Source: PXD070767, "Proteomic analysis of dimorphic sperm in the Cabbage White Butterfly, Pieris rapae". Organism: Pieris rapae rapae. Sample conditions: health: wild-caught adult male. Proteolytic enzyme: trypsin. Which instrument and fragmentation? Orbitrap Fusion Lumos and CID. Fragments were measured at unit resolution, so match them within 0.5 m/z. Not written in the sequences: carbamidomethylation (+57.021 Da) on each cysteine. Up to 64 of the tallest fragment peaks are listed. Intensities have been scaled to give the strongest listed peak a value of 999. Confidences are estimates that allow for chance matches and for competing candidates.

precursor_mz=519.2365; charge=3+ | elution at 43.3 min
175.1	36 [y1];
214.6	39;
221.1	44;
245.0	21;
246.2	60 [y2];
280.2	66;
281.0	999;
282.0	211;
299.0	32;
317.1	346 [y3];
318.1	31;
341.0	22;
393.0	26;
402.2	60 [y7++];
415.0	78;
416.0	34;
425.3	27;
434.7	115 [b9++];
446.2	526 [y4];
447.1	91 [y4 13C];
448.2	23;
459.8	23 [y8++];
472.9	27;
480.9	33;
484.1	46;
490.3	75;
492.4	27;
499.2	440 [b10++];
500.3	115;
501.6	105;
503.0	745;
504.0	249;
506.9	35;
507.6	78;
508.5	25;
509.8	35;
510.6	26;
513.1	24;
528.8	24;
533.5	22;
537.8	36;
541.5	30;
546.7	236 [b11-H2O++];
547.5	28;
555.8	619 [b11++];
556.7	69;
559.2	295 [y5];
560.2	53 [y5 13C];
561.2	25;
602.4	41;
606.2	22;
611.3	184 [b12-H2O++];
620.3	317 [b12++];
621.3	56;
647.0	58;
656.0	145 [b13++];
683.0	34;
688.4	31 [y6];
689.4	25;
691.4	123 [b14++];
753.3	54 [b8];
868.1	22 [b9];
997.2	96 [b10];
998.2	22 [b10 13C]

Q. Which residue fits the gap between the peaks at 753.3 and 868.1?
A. The residue matching the gap of 114.8 is aspartate (D), residue mass 115.0.

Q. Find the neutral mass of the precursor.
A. 1554.688 Da, from (m/z − 1.00728) × 3.

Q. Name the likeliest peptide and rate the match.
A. HLGTDGGDDELEAAR
Reliability: very high

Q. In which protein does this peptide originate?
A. c-Myc-binding protein (PIBRA_LOCUS10283, A0A9P0TSI7, Pieris brassicae), residues 51 to 65.

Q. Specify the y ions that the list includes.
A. y1, y2, y3, y4, y5, y6, y7 and y8.

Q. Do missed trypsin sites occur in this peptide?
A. Zero.